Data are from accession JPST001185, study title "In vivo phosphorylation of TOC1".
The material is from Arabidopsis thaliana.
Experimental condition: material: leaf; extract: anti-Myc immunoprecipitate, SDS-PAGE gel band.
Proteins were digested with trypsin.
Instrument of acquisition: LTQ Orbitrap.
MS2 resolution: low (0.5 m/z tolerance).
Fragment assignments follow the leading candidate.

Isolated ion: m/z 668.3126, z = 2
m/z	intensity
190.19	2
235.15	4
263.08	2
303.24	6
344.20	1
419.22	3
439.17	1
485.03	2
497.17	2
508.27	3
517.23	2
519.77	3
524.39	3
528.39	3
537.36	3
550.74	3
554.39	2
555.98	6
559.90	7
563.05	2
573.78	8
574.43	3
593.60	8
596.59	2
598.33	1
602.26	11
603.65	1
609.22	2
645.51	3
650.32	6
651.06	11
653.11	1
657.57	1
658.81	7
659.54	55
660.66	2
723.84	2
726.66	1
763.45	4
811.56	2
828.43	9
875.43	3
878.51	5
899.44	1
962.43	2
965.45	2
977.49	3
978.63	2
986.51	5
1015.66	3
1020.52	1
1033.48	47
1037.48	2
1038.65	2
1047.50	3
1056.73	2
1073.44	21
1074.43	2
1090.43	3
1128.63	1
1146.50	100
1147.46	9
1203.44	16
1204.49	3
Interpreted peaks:
y2 190.19
y3 303.24
y8 828.43
y10 986.51
y11 1073.44
y11²⁺ 537.36
b5 508.27
b6 609.22
b8 875.43
b9 962.43
b10 1033.48
b11 1146.50
b12 1203.44
b12²⁺ 602.26
b4-H2O 419.22
b12-H2O²⁺ 593.60
a2 235.15
precursor-H2O²⁺ 659.54
y11+i 1074.43
b11+i 1147.46
b12+i 1204.49
Peptide: YVSSATEHSAIGN - 99%
Elemental formula: C56H86N16O22
Precursor mass error: +0.3 ppm
Precursor neutral mass: 1334.611 Da
Specificity: one end was not made by the enzyme